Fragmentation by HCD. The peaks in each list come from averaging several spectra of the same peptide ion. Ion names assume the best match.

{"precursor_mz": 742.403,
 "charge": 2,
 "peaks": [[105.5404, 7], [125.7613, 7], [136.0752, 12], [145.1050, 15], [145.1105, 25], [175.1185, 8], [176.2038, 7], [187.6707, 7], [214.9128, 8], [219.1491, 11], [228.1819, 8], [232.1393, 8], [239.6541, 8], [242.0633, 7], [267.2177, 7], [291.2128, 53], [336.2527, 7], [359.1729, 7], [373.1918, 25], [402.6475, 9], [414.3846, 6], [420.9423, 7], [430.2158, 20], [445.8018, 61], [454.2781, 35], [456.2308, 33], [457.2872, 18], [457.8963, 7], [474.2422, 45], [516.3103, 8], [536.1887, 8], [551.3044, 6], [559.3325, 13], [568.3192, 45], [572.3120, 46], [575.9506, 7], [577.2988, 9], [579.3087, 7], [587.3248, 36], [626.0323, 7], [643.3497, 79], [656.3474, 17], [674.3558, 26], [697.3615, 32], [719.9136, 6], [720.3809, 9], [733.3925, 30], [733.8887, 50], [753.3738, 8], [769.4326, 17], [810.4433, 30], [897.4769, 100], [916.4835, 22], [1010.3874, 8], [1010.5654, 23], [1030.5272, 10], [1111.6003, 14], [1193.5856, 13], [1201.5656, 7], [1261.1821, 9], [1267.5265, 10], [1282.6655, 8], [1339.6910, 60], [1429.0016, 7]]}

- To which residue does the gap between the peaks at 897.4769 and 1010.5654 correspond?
  It works out to 113.0885, which fits leucine or isoleucine (L/I) (residue mass 113.0841).

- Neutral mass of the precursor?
  The value is 1482.791 Da, the product of (m/z − 1.00728) and 2.

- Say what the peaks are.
    291.2128 y1
  454.2781 y2
  568.3192 y3
  697.3615 y4
  810.4433 y5
  897.4769 y6
  1010.5654 y7
  1111.6003 y8
  1282.6655 y10
  373.1918 b3
  474.2422 b4
  587.3248 b5
  674.3558 b6
  916.4835 b8
  1030.5272 b9
  1193.5856 b10
  456.2308 b4-H2O
  656.3474 b6-H2O
  769.4326 b7-H2O
  559.3325 a5
  733.3925 parent-H2O++
  733.8887 parent-NH3++
  136.0752 Imm-Y
  145.1105 intact tag

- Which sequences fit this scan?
  (itraq4)-GGNTLSLENYK(itraq4) 0.99

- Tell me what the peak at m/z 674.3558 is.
  The peak at m/z 674.3558 is the ion b6, which here means the first 6 residues (GGNTLS), charge 1+.

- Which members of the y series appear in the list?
  y1, y2, y3, y4, y5, y6, y7, y8 and y10.